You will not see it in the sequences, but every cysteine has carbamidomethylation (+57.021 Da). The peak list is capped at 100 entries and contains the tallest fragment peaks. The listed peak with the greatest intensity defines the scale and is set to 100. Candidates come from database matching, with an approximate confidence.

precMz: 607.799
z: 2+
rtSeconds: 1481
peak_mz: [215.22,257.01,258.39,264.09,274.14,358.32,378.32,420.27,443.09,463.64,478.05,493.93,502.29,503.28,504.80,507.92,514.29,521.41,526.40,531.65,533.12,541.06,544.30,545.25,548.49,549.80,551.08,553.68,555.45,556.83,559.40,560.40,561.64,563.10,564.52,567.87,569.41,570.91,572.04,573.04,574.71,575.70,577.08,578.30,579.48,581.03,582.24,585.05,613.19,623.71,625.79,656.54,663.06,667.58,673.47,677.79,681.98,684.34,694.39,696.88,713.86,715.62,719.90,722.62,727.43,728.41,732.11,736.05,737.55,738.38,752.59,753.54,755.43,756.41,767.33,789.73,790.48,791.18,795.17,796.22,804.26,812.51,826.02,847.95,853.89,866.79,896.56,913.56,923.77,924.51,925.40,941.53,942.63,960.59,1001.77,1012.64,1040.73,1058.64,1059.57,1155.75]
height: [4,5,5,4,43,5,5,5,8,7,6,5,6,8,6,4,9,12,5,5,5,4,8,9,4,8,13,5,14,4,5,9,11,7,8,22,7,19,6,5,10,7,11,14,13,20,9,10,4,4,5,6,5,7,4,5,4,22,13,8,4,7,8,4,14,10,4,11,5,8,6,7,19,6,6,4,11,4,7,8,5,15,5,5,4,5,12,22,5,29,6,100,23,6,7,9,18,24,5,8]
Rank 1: RGGSYYAGEVR
Chance of being right: 0.99
Not ruled out: nothing close
Monoisotopic mass: 1213.5840 Da; Measured neutral mass: 1213.583 Da; Order not shown by the fragments: G2-S4
Fragment annotation: y2 (274.14); b4 (358.32); b5-H2O (503.28); y5-NH3 (514.29); b5 (521.41); b6 (684.34); y6 (694.39); a7 (727.43); b7-H2O (737.55); b7-NH3 (738.38); b7 (755.43); b7 isotope (756.41); b8 (812.51); a9 (913.56); b9-NH3 (924.51); b9-NH3 isotope (925.40); b9 (941.53); b9 isotope (942.63); b10 (1040.73); y10 (1058.64); y10 isotope (1059.57)

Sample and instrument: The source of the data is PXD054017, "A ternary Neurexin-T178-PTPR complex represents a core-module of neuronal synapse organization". The study's record names Mus musculus and Rattus norvegicus. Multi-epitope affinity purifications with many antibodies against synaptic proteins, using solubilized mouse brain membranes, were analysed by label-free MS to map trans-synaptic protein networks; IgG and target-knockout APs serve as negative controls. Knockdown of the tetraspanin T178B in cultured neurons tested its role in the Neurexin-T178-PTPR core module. Experimental condition: material: brain membrane fraction; treatment: affinity purification with anti-XKR6; method: Orbitrap Elite, CID top10. The protease here was trypsin. Expect fragment mass errors of up to 0.5 m/z.